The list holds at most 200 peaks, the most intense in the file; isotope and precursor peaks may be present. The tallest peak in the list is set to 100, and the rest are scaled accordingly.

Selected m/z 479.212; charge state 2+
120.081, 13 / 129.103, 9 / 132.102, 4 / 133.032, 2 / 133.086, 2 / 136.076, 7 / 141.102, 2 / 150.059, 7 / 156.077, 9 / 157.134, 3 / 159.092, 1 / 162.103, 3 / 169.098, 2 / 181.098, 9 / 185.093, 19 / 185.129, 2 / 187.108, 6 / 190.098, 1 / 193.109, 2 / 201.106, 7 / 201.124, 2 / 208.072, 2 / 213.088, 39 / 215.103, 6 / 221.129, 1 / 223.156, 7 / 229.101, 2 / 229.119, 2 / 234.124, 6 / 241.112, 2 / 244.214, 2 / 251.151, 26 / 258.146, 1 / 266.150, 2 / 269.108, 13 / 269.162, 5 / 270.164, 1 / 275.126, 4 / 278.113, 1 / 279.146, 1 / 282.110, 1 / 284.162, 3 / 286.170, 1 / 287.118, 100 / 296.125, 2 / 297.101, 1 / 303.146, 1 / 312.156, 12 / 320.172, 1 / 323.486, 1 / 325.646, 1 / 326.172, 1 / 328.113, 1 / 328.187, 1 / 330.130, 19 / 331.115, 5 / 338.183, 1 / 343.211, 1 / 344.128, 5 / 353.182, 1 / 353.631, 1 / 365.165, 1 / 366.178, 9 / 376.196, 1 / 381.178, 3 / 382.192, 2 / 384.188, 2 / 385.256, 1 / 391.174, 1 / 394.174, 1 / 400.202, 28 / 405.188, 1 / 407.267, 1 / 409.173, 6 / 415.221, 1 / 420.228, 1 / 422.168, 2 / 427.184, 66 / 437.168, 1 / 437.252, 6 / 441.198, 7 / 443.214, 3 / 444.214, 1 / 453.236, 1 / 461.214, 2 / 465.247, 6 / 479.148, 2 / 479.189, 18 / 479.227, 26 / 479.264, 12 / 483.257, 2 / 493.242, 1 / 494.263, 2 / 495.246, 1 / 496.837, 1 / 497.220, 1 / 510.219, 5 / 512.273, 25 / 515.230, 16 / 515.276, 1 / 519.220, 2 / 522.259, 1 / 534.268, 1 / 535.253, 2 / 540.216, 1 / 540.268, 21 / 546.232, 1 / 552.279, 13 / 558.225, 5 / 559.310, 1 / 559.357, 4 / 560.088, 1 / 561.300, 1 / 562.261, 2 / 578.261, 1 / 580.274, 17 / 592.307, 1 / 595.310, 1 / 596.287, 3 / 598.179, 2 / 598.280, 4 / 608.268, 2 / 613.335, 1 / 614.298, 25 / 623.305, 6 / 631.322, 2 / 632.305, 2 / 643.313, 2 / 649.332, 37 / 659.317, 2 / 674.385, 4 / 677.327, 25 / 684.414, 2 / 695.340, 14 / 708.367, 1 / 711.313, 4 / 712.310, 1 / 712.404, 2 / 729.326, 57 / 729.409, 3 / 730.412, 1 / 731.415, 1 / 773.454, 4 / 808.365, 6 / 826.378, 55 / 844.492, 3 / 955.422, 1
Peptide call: MPDVDLHM - 0.99
Molecular formula: C40H64N10O13S2
Explained intensity: 50%
Backbone bonds with an ion: 7 of 7
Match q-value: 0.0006
Protein: Neuroblast differentiation-associated protein AHNAK (AHNAK, Q09666)
Order taken from the database: none
Fragment ions:
* 150.059 = y(1)
* 287.118 = y(2)
* 400.202 = y(3)
* 515.230 = y(4)
* 614.298 = y(5)
* 729.326 = y(6)
* 365.165 = y(6)^2+
* 826.378 = y(7)
* 229.101 = b(2)
* 344.128 = b(3)
* 558.225 = b(5)
* 808.365 = b(7)
* 269.108 = y(2)-H2O
* 382.192 = y(3)-H2O
* 497.220 = y(4)-H2O
* 596.287 = y(5)-H2O
* 711.313 = y(6)-H2O
* 540.216 = b(5)-H2O
* 201.106 = a(2)
* 312.156 = internal PDV
* 328.187 = internal VDL
* 330.130 = internal DVD
* 366.178 = internal DLH
* 427.184 = internal PDVD
* 443.214 = internal DVDL
* 465.247 = internal VDLH
* 540.268 = internal PDVDL
* 677.327 = internal PDVDLH
* 444.214 = internal DVDL M+1
* 712.310 = y(6)-H2O M+1

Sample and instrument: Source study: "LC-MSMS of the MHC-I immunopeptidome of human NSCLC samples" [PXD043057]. Species of origin: Homo sapiens. The peptides were analyzed without enzymatic digestion. Acquisition instrument: orbitrap.